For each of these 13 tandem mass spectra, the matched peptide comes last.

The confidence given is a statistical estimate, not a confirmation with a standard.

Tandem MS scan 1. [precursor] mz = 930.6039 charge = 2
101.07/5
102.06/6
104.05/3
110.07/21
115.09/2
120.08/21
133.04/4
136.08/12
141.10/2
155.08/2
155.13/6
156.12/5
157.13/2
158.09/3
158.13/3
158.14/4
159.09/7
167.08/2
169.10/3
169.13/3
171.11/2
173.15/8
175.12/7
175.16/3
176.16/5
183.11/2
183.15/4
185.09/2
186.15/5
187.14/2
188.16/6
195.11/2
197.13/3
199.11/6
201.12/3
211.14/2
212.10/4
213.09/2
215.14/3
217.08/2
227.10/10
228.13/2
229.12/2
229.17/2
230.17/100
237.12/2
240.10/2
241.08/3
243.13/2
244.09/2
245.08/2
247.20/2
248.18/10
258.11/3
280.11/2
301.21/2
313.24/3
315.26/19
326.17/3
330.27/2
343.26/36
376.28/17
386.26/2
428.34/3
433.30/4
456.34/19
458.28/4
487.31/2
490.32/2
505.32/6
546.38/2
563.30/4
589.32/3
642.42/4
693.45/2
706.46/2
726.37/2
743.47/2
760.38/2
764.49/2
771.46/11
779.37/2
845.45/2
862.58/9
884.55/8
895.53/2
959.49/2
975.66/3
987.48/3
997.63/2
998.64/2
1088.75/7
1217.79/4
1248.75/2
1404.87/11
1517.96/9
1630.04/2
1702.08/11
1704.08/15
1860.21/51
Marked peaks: 376.28 -> y1, 505.32 -> y2, 862.58 -> y3, 975.66 -> y4, 1088.75 -> y5, 1217.79 -> y6, 343.26 -> b1, 456.34 -> b2, 642.42 -> b3, 771.46 -> b4, 884.55 -> b5, 997.63 -> b6, 487.31 -> y2-H2O, 315.26 -> a1, 428.34 -> a2, 743.47 -> a4, 102.06 -> imm(E), 159.09 -> imm(W), 230.17 -> cleaved tag, 998.64 -> b6 13C
Candidate peptides: {"[+229.1629]-IIWELIK[+229.1629]EK[+229.1629] isolated at M+1": "99%"}

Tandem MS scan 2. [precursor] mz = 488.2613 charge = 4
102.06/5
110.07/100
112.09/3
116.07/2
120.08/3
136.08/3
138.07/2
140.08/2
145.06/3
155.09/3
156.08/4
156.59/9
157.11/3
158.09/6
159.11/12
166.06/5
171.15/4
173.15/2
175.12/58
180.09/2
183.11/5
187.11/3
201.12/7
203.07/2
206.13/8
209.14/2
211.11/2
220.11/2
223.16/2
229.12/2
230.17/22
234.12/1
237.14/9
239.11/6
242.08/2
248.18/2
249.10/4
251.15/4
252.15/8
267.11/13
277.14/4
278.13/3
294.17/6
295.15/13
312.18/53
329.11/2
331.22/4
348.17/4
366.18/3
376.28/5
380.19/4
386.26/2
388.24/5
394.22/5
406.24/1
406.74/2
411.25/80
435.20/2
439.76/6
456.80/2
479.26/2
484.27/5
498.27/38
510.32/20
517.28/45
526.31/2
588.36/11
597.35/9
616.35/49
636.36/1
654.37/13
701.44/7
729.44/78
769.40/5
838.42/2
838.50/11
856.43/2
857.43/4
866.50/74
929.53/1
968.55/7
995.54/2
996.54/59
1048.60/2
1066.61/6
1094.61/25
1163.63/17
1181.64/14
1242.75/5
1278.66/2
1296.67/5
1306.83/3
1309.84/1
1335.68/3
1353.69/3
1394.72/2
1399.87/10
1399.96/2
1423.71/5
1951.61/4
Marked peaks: 175.12 -> y1, 312.18 -> y2, 156.59 -> y2²⁺, 411.25 -> y3, 206.13 -> y3²⁺, 510.32 -> y4, 597.35 -> y5, 654.37 -> y6, 769.40 -> y7, 856.43 -> y8, 331.22 -> b1, 388.24 -> b2, 517.28 -> b3, 616.35 -> b4, 729.44 -> b5, 866.50 -> b6, 995.54 -> b7, 498.27 -> b7²⁺, 1094.61 -> b8, 1181.64 -> b9, 1296.67 -> b10, 1353.69 -> b11, 157.11 -> y1-H2O, 158.09 -> y1-NH3, 294.17 -> y2-H2O, 295.15 -> y2-NH3, 394.22 -> y3-NH3, 636.36 -> y6-H2O, 838.42 -> y8-H2O, 1163.63 -> b9-H2O, 1278.66 -> b10-H2O, 1335.68 -> b11-H2O, 588.36 -> a4, 701.44 -> a5, 838.50 -> a6, 1066.61 -> a8, 145.06 -> internal GS, 159.11 -> internal VS-CO, 187.11 -> internal VS, 201.12 -> internal EV-CO, 203.07 -> internal SN[+0.9840], 209.14 -> internal VH-CO, 211.11 -> internal EV-H2O, 223.16 -> internal LH-CO, 229.12 -> internal EV, 237.14 -> internal VH, 239.11 -> internal HE-CO, 249.10 -> internal HE-H2O, 251.15 -> internal LH, 267.11 -> internal HE, 348.17 -> internal HEV-H2O, 366.18 -> internal HEV, 380.19 -> internal LHE, 479.26 -> internal EVLH, 102.06 -> imm(E), 110.07 -> imm(H), 112.09 -> imm(R-NH3), 230.17 -> cleaved tag
Candidate peptides: {"[+229.1629]-TGEVLHEVSN[+0.9840]GSVVHR": "99%"}

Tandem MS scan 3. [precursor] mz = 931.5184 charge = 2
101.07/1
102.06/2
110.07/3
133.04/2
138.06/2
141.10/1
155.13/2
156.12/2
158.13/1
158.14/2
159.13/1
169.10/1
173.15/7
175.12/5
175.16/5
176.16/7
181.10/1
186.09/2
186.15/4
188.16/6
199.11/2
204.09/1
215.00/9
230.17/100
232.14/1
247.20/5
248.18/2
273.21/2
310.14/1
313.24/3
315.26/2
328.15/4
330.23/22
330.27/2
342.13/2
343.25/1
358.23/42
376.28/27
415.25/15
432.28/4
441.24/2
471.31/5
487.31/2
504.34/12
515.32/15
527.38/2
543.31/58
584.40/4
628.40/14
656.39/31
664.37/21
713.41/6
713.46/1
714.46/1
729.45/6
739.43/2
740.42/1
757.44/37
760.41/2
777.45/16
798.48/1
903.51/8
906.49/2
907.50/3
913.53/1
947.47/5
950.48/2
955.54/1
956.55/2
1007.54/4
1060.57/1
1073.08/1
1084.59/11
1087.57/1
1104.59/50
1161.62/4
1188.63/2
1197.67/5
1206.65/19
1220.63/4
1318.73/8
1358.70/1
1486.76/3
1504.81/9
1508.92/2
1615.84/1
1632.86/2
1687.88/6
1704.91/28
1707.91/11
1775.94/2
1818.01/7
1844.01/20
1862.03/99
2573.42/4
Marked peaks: 376.28 -> y1, 504.34 -> y2, 664.37 -> y3, 777.45 -> y4, 906.49 -> y5, 1007.54 -> y6, 1104.59 -> y7, 1318.73 -> y9, 358.23 -> b1, 415.25 -> b2, 543.31 -> b3, 656.39 -> b4, 757.44 -> b5, 955.54 -> b7, 1084.59 -> b8, 1197.67 -> b9, 487.31 -> y2-NH3, 1087.57 -> y7-NH3, 739.43 -> b5-H2O, 740.42 -> b5-NH3, 330.23 -> a1, 515.32 -> a3, 628.40 -> a4, 729.45 -> a5, 181.10 -> internal TP-H2O, 186.09 -> internal GQ, 199.11 -> internal TP, 310.14 -> internal PTE-H2O, 328.15 -> internal PTE, 441.24 -> internal PTEL, 101.07 -> imm(Q), 102.06 -> imm(E), 133.04 -> imm(C(cam)), 230.17 -> cleaved tag, 907.50 -> y5 13C, 956.55 -> b7 13C
Candidate peptides: {"[+229.1629]-QGQITPTELC[+57.0215]QK[+229.1629] isolated at M+1": "99%"}

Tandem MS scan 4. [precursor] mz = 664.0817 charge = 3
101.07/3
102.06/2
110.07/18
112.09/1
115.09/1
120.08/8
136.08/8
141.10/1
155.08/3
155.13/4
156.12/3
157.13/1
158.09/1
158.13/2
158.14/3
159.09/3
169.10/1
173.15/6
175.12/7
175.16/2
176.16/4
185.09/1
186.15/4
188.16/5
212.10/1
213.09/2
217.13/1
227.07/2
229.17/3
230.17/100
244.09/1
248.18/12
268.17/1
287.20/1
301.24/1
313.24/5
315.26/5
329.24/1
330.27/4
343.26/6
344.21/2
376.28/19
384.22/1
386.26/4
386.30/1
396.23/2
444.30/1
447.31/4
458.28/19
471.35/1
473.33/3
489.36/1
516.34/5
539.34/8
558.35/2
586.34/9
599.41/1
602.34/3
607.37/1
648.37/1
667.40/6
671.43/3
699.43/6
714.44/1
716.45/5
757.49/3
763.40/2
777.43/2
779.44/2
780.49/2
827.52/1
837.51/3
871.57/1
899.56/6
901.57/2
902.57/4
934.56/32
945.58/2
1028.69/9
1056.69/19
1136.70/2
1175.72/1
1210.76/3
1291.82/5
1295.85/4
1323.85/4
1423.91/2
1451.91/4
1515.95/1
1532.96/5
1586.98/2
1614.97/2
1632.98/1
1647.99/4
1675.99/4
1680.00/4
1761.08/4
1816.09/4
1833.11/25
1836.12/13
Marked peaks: 376.28 -> y1, 539.34 -> y2, 667.40 -> y3, 780.49 -> y4, 837.51 -> y5, 934.56 -> y6, 1291.82 -> y7, 1532.96 -> y9, 1647.99 -> y10, 343.26 -> b1, 458.28 -> b2, 586.34 -> b3, 699.43 -> b4, 1056.69 -> b5, 1210.76 -> b7, 1323.85 -> b8, 1451.91 -> b9, 1614.97 -> b10, 1515.95 -> y9-NH3, 315.26 -> a1, 558.35 -> a3, 671.43 -> a4, 1028.69 -> a5, 1295.85 -> a8, 1423.91 -> a9, 1586.98 -> a10, 268.17 -> internal PGL, 396.23 -> internal PGLQ, 599.41 -> internal QLK[+229.1629], 714.44 -> internal N[+0.9840]QLK[+229.1629], 101.07 -> imm(Q), 136.08 -> imm(Y), 230.17 -> cleaved tag
Candidate peptides: {"[+229.1629]-LN[+0.9840]QLK[+229.1629]PGLQYK[+229.1629]": "99%"}

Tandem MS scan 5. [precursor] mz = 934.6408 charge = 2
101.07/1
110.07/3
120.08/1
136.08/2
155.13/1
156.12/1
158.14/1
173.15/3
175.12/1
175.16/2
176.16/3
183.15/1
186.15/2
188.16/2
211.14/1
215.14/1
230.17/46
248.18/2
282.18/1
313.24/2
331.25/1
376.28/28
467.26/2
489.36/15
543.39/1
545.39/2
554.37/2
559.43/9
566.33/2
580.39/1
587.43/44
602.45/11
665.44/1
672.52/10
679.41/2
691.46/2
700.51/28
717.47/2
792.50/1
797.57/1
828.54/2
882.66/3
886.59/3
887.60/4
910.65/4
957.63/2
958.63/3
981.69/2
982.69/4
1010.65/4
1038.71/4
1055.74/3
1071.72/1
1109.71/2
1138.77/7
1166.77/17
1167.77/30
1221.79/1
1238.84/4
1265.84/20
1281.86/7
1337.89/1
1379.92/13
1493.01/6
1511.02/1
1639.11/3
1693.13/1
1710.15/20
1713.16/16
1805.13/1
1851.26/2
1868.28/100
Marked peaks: 376.28 -> y1, 489.36 -> y2, 602.45 -> y3, 886.59 -> y6, 957.63 -> y7, 1167.77 -> y9, 587.43 -> b1, 700.51 -> b2, 797.57 -> b3, 910.65 -> b4, 981.69 -> b5, 1038.71 -> b6, 1166.77 -> b7, 1265.84 -> b8, 559.43 -> a1, 672.52 -> a2, 882.66 -> a4, 1138.77 -> a7, 183.15 -> internal LP-CO, 211.14 -> internal LP, 282.18 -> internal PLA, 467.26 -> internal PLAGQ, 566.33 -> internal PLAGQV, 101.07 -> imm(Q), 230.17 -> cleaved tag, 887.60 -> y6 13C, 958.63 -> y7 13C, 982.69 -> b5 13C
Candidate peptides: {"[+229.1629]-K[+229.1629]LPLAGQVLLK[+229.1629] isolated at M+1": "99%"}

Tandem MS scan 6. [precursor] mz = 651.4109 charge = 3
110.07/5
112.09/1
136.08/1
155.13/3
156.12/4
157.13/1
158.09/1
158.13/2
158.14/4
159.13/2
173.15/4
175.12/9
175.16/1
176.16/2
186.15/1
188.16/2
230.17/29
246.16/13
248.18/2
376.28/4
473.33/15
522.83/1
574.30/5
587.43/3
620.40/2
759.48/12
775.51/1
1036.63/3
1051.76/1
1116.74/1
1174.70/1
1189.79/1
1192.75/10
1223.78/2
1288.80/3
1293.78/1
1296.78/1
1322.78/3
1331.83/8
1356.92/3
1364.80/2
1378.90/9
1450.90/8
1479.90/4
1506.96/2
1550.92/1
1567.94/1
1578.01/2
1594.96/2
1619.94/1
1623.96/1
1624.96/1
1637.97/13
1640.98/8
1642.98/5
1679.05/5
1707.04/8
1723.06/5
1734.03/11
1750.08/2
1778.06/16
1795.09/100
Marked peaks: 376.28 -> y1, 473.33 -> y2, 620.40 -> y3, 1192.75 -> y6, 1364.80 -> y8, 587.43 -> b1, 759.48 -> b3, 1116.74 -> b4, 1331.83 -> b6, 230.17 -> cleaved tag
Candidate peptides: {"[+229.1629]-K[+229.1629]GDK[+229.1629]TNFPK[+229.1629] isolated at M+1": "99%"}

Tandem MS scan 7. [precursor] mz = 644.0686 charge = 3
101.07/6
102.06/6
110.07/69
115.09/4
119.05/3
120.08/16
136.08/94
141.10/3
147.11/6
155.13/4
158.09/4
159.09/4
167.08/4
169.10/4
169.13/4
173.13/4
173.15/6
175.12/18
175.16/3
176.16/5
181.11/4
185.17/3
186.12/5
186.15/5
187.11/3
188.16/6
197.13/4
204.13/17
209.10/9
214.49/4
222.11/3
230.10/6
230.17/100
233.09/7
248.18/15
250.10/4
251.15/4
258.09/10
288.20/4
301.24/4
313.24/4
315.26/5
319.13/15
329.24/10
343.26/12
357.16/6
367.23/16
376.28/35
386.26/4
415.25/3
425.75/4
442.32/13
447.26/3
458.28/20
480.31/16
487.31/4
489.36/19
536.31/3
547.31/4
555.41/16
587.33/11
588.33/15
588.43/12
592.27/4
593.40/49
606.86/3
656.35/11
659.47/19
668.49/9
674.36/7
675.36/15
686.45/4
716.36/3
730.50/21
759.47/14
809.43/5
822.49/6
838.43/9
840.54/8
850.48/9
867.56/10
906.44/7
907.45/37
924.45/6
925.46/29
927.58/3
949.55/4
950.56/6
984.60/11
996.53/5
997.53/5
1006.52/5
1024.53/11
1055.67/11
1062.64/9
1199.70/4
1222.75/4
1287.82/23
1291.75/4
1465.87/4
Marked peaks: 376.28 -> y1, 489.36 -> y2, 588.43 -> y3, 659.47 -> y4, 730.50 -> y5, 867.56 -> y6, 367.23 -> b1, 480.31 -> b2, 593.40 -> b3, 850.48 -> b5, 425.75 -> b5²⁺, 949.55 -> b6, 1062.64 -> b7, 1199.70 -> b8, 822.49 -> a5, 357.16 -> internal PC[+57.0215]V, 110.07 -> imm(H), 230.17 -> cleaved tag, 950.56 -> b6 13C
Candidate peptides: {"[+229.1629]-HLLPC[+57.0215]VIHAAVLK[+229.1629] isolated at M+1": "99%"}

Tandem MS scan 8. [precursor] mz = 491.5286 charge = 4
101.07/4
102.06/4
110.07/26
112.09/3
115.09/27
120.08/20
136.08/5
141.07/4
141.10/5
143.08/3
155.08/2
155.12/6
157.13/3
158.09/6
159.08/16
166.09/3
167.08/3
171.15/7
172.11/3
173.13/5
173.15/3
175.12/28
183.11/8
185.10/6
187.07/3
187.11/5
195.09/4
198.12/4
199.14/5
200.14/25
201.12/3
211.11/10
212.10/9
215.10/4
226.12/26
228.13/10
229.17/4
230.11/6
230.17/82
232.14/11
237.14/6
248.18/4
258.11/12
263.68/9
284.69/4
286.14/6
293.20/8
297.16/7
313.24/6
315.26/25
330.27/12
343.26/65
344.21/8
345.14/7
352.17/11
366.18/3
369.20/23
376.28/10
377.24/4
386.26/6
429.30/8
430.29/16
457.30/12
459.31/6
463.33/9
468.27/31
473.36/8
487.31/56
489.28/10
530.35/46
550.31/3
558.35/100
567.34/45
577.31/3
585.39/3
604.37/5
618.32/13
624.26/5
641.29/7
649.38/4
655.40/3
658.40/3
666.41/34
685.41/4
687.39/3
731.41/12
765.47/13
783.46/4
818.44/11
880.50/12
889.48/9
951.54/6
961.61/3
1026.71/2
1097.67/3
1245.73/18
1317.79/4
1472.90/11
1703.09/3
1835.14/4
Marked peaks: 175.12 -> y1, 232.14 -> y2, 369.20 -> y3, 185.10 -> y3²⁺, 468.27 -> y4, 567.34 -> y5, 666.41 -> y6, 765.47 -> y7, 880.50 -> y8, 951.54 -> y9, 343.26 -> b1, 430.29 -> b2, 487.31 -> b3, 558.35 -> b4, 655.40 -> b5, 783.46 -> b6, 158.09 -> y1-NH3, 352.17 -> y3-NH3, 550.31 -> y5-NH3, 649.38 -> y6-NH3, 315.26 -> a1, 459.31 -> a3, 530.35 -> a4, 115.09 -> internal AA-CO, 141.07 -> internal AS-H2O, 143.08 -> internal AA, 159.08 -> internal AS, 171.15 -> internal VV-CO, 187.07 -> internal AD, 187.11 -> internal DV-CO, 195.09 -> internal HG, 198.12 -> internal PQ-CO, 199.14 -> internal VV, 212.10 -> internal ASA-H2O, 215.10 -> internal DV, 226.12 -> internal PQ, 230.11 -> internal ASA, 237.14 -> internal VH, 258.11 -> internal AAD, 286.14 -> internal ADV, 297.16 -> internal APQ, 345.14 -> internal SAAD, 101.07 -> imm(Q), 110.07 -> imm(H), 112.09 -> imm(R-NH3), 230.17 -> cleaved tag
Candidate peptides: {"[+229.1629]-LSGAPQASAADVVVVHGR": "99%"}

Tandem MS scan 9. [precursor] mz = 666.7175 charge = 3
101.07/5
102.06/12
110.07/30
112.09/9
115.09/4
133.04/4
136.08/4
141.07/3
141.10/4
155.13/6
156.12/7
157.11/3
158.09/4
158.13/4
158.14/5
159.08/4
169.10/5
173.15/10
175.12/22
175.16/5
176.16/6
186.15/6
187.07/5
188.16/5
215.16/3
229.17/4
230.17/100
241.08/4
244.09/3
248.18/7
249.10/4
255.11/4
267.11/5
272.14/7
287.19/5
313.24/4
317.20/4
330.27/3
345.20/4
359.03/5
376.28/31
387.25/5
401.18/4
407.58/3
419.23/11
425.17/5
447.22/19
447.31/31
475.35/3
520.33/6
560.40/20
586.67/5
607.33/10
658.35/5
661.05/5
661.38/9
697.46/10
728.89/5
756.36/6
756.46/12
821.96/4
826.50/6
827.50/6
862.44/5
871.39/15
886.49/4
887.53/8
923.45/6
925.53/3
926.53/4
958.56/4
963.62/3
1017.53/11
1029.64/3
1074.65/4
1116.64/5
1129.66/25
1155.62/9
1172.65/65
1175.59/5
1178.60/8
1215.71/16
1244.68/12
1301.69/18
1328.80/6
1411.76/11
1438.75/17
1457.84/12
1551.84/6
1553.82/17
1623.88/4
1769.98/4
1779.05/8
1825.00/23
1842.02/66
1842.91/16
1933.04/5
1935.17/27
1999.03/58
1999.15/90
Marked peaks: 376.28 -> y1, 447.31 -> y2, 560.40 -> y3, 697.46 -> y4, 826.50 -> y5, 272.14 -> b2, 401.18 -> b3, 958.56 -> b6, 1172.65 -> b8, 1301.69 -> b9, 1438.75 -> b10, 1551.84 -> b11, 1825.00 -> y12-NH3, 255.11 -> b2-NH3, 1155.62 -> b8-NH3, 102.06 -> imm(E), 110.07 -> imm(H), 112.09 -> imm(R-NH3), 230.17 -> cleaved tag, 827.50 -> y5 13C
Candidate peptides: {"RDESLK[+229.1629]VDEHLAK[+229.1629]": "99%"}

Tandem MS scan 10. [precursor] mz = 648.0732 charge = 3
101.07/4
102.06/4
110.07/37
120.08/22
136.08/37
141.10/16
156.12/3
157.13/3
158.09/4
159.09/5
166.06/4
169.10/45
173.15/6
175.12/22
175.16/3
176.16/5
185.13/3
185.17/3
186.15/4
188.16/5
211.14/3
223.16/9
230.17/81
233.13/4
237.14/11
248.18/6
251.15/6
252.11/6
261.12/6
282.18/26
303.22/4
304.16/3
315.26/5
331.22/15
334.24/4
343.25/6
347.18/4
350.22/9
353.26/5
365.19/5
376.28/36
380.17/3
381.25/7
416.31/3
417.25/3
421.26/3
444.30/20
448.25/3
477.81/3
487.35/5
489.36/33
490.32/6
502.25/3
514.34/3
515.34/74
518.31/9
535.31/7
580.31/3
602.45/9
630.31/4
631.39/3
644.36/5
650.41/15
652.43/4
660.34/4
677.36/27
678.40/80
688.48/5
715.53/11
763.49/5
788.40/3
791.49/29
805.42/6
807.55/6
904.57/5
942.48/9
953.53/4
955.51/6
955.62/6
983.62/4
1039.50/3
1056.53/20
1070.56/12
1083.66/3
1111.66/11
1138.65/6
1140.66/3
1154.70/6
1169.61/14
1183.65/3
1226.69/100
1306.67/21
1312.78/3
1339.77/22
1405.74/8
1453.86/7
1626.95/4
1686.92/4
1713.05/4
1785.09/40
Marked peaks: 376.28 -> y1, 489.36 -> y2, 602.45 -> y3, 715.53 -> y4, 331.22 -> b1, 688.48 -> b2, 1111.66 -> b5, 1226.69 -> b6, 1339.77 -> b7, 303.22 -> a1, 807.55 -> a3, 1083.66 -> a5, 102.06 -> imm(E), 120.08 -> imm(F), 230.17 -> cleaved tag
Candidate peptides: {"[+229.1629]-TK[+229.1629]FFEDLILK[+229.1629] isolated at M+1": "99%"}

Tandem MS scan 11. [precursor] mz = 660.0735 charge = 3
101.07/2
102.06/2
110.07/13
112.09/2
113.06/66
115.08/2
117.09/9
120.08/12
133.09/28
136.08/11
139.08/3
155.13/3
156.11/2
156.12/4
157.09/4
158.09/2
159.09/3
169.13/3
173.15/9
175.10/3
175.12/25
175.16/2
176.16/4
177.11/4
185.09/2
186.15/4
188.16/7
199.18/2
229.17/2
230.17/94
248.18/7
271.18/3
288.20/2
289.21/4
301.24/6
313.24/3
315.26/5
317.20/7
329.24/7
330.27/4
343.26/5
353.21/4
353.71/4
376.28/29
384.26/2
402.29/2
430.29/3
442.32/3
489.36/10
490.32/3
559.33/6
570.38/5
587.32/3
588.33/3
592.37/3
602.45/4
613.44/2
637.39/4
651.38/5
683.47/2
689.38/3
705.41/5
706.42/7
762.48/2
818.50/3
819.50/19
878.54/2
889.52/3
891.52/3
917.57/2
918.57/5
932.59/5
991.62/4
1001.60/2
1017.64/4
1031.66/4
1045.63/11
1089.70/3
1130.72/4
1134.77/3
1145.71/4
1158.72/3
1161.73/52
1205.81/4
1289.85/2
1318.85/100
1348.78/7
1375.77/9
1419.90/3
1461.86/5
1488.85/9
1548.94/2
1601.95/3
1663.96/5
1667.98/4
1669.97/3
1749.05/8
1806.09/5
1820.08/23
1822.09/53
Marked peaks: 376.28 -> y1, 489.36 -> y2, 602.45 -> y3, 762.48 -> y4, 819.50 -> y5, 932.59 -> y6, 1289.85 -> y7, 317.20 -> b1, 430.29 -> b2, 559.33 -> b3, 1045.63 -> b5, 1158.72 -> b6, 1375.77 -> b8, 1488.85 -> b9, 1601.95 -> b10, 289.21 -> a1, 402.29 -> a2, 1017.64 -> a5, 1130.72 -> a6, 102.06 -> imm(E), 230.17 -> cleaved tag
Candidate peptides: {"[+229.1629]-SLEEK[+229.1629]IGC[+57.0215]LLK[+229.1629] isolated at M+1": "90%"}

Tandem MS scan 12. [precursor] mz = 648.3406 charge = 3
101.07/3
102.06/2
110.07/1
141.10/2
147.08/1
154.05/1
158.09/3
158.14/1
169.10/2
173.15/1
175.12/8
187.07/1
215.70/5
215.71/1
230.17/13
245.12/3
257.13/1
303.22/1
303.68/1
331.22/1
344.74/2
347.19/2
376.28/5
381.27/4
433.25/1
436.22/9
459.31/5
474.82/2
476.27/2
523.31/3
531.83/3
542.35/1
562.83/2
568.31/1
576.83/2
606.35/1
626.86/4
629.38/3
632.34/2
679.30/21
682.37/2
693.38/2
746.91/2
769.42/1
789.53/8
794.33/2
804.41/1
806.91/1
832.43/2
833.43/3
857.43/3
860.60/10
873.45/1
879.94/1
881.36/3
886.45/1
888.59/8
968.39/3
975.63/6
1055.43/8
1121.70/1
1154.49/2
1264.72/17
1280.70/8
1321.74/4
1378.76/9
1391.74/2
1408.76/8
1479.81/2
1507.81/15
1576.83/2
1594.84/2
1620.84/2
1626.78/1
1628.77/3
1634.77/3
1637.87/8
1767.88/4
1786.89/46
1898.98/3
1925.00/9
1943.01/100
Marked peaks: 175.12 -> y1, 436.22 -> y4, 679.30 -> y7, 794.33 -> y8, 881.36 -> y9, 968.39 -> y10, 1055.43 -> y11, 1154.49 -> y12, 806.91 -> y14²⁺, 331.22 -> b1, 344.74 -> b2²⁺, 789.53 -> b3, 888.59 -> b4, 975.63 -> b5, 531.83 -> b6²⁺, 1264.72 -> b8, 1321.74 -> b9, 1378.76 -> b10, 1507.81 -> b11, 1594.84 -> b12, 158.09 -> y1-NH3, 245.12 -> y2-NH3, 1576.83 -> b12-H2O, 832.43 -> b13-H2O²⁺, 303.22 -> a1, 860.60 -> a4, 1479.81 -> a11, 1943.01 -> prec, 102.06 -> imm(E), 230.17 -> cleaved tag
Candidate peptides: {"[+229.1629]-TK[+229.1629]TVSSSN[+0.9840]GGESSSR": "99%"}

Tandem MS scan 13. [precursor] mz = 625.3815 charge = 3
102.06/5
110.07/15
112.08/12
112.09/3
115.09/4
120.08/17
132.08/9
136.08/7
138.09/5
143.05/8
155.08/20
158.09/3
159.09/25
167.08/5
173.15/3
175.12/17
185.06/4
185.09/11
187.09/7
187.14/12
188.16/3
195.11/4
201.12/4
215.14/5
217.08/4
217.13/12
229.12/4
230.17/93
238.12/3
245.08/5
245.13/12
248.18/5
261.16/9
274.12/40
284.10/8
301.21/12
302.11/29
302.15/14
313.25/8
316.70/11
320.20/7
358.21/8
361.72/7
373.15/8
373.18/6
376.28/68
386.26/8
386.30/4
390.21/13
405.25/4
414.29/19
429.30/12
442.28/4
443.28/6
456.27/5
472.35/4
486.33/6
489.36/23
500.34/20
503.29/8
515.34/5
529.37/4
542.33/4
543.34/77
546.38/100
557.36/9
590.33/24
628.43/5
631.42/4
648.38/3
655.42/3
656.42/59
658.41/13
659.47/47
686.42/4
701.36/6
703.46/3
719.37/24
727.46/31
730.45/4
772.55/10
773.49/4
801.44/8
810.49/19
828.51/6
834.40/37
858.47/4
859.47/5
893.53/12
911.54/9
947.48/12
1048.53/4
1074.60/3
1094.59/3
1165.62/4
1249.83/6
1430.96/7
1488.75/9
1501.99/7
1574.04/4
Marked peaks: 376.28 -> y1, 489.36 -> y2, 546.38 -> y3, 659.47 -> y4, 772.55 -> y5, 1430.96 -> y9, 1501.99 -> y10, 302.11 -> b2, 373.15 -> b3, 801.44 -> b5, 858.47 -> b6, 284.10 -> b2-H2O, 274.12 -> a2, 302.15 -> internal GPF, 358.21 -> internal PFL, 486.33 -> internal AK[+229.1629]G, 500.34 -> internal AAK[+229.1629], 557.36 -> internal AAK[+229.1629]G, 686.42 -> internal WAAK[+229.1629], 120.08 -> imm(F), 159.09 -> imm(W), 230.17 -> cleaved tag
Candidate peptides: {"DWAAK[+229.1629]GPFLLGIK[+229.1629]": "99%"}

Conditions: Taxon: Homo sapiens. Proteolysis was carried out with trypsin. What were the spectra measured on? Q Exactive HF-X. Peaks come from MaxQuant's processed lists, in which most multiply charged fragments are given as 1+.